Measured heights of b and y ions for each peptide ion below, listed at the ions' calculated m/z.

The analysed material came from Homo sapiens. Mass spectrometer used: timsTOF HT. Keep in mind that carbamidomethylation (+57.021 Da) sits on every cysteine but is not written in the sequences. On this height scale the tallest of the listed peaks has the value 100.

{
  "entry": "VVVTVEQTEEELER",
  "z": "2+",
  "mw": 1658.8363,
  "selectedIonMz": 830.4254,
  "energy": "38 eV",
  "m_z": [199.144, 298.213, 399.260, 417.246, 498.329, 546.288, 627.371, 675.331, 755.430, 804.373, 905.421, 1033.480, 1162.522, 1243.605, 1261.591, 1356.689, 1362.638, 1461.707],
  "relInt": [29, 23, 42, 45, 68, 25, 34, 45, 30, 34, 100, 17, 28, 36, 20, 31, 28, 39],
  "ion": ["b2", "b3", "b4", "y3", "b5", "y4", "b6", "y5", "b7", "y6", "y7", "y8", "y9", "b11", "y10", "b12", "y11", "y12"]
}

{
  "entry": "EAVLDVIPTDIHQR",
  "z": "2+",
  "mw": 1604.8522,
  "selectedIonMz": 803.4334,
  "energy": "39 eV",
  "m_z": [300.155, 303.178, 413.239, 440.236, 528.266, 553.320, 627.335, 740.419, 866.448, 979.532, 1078.600, 1193.627, 1306.711],
  "relInt": [100, 90, 77, 51, 26, 43, 43, 40, 68, 35, 57, 27, 90],
  "ion": ["b3", "y2", "b4", "y3", "b5", "y4", "b6", "b7", "y7", "y8", "y9", "y10", "y11"]
}

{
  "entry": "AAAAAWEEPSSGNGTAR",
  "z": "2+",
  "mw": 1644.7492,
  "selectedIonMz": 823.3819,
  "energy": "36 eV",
  "m_z": [214.119, 285.156, 356.193, 542.272, 575.290, 662.322, 671.315, 749.354, 800.357, 846.406, 975.449, 1104.492, 1128.496, 1290.571, 1361.608],
  "relInt": [64, 50, 33, 18, 44, 24, 100, 26, 20, 54, 32, 47, 28, 53, 40],
  "ion": ["b3", "b4", "b5", "b6", "y6", "y7", "b7", "y8", "b8", "y9", "y10", "y11", "b12", "y12", "y13"]
}

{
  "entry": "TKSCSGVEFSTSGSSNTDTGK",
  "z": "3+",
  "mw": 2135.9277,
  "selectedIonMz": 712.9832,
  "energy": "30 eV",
  "m_z": [542.242, 564.245, 635.299, 709.307, 720.334, 722.332, 809.364, 849.377, 866.385, 953.417],
  "relInt": [57, 46, 28, 61, 57, 31, 77, 31, 59, 100],
  "ion": ["b10(2+)", "b5", "y6", "y14(2+)", "b7", "y7", "y8", "b8", "y9", "y10"]
}

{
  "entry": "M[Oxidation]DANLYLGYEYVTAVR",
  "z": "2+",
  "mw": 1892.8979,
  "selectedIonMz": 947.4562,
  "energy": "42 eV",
  "m_z": [446.272, 448.150, 545.341, 561.234, 708.404, 724.297, 837.381, 837.446, 1000.510, 1057.466, 1057.531, 1170.615, 1333.679],
  "relInt": [100, 23, 43, 62, 82, 87, 35, 60, 34, 68, 25, 35, 33],
  "ion": ["y4", "b4", "y5", "b5", "y6", "b6", "b7", "y7", "y8", "b9", "y9", "y10", "y11"]
}

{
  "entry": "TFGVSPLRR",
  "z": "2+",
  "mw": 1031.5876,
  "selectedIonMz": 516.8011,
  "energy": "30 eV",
  "m_z": [306.145, 331.220, 628.389, 784.479, 858.483, 931.547],
  "relInt": [100, 82, 73, 74, 56, 62],
  "ion": ["b3", "y2", "y5", "y7", "b8", "y8"]
}

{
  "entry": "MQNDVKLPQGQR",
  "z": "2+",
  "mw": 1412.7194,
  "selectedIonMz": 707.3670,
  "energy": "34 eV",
  "m_z": [489.176, 585.310, 588.245, 698.394, 716.340, 826.489, 829.424, 925.558, 1154.628],
  "relInt": [72, 48, 25, 95, 83, 40, 100, 28, 70],
  "ion": ["b4", "y5", "b5", "y6", "b6", "y7", "b7", "y8", "y10"]
}